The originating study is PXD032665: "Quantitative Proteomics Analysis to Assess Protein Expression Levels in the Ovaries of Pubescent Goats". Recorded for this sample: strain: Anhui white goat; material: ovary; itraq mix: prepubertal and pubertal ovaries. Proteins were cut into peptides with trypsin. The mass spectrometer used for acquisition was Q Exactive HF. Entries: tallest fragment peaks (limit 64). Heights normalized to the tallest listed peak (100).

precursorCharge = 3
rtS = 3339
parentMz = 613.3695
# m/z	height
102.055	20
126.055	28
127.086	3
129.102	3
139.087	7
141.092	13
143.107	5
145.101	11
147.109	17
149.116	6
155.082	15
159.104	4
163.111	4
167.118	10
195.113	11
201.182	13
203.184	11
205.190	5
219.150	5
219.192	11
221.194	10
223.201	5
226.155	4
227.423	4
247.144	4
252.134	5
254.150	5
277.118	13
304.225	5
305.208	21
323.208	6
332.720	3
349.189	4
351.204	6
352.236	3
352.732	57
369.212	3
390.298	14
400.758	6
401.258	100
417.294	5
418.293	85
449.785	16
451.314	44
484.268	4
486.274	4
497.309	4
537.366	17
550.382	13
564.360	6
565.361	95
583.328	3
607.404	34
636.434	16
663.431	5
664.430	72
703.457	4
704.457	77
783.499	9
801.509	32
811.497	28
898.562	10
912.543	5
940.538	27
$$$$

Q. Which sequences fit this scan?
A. [+304.2054]-IFVFEPPPGVK[+304.2054]
Estimated probability: 0.99

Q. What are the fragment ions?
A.
- 451.31: y1
- 550.38: y2
- 607.40: y3
- 704.46: y4
- 352.73: y4^2
- 801.51: y5
- 401.26: y5^2
- 898.56: y6
- 449.79: y6^2
- 418.29: b1
- 565.36: b2
- 664.43: b3
- 811.50: b4
- 940.54: b5
- 390.30: a1
- 537.37: a2
- 636.43: a3
- 783.50: a4
- 912.54: a5
- 127.09: int. PG-28
- 155.08: int. PG
- 167.12: int. PP-28
- 195.11: int. PP
- 247.14: int. FV
- 252.13: int. PPG
- 254.15: int. PGV
- 277.12: int. FE
- 102.06: immonium E
- 305.21: whole tag

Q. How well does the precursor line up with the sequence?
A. The m/z calculates to 613.3727, so the error is -5.2 ppm.

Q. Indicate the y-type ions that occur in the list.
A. y1, y2, y3, y4, y5 and y6.

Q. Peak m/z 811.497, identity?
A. The ion at m/z 811.497 is b4, corresponding to the first 4 residues (IFVF), charge 1+.

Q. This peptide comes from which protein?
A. Cytoplasmic dynein 1 heavy chain 1 (DYNC1H1, A0A452FYL3), residues 4139 to 4149; number of other genes with the same peptide: 1.